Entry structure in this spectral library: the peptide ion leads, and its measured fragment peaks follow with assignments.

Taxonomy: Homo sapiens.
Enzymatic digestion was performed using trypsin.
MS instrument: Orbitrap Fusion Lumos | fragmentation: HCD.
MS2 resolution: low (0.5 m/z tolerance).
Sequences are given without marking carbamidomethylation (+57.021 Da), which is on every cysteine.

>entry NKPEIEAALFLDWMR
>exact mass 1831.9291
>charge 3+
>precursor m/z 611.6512
   ProductMz       height        label
      867.42          999           y6
      720.41          821           y5
      584.29          812
      930.50          763
      868.38          750
      594.32          748
      607.22          688           y4
      492.23          672           y3
      853.46          644           b8
      355.08          518
      294.21          513
      357.08          508
      499.33          492
      356.18          415
      980.59          406           y7
      595.21          398
      721.34          397       y5 13C
      175.16          395           y1
      469.25          386           b4
      227.21          373
      567.32          357
      391.58          354        b7 2+
      199.15          342
      957.48          328
      782.54          320
      540.23          319
      493.34          318
      603.39          314
      854.55          314       b8 13C
      183.14          311
      451.35          310
      243.16          308           b2
      249.13          307
      185.14          307
      498.31          305
      481.19          301
      201.13          297
      233.23          295
      541.26          293
      228.17          289
      267.11          288
      967.54          283
      340.17          268           b3
      966.59          267           b9
      608.26          264       y4 13C
      981.49          264       y7 13C
     1051.52          258           y8
      711.24          249           b6
      428.35          245
      452.29          245
      470.31          242
      513.25          239
      563.50          239
      434.30          237        y6 2+
      159.17          235   W immonium
      278.18          234
      237.16          230
      413.24          230
      268.41          228
      582.31          228           b5
     1086.51          225
      869.44          224
      589.33          222       y4-H2O
      371.12          221
Reliability: 99%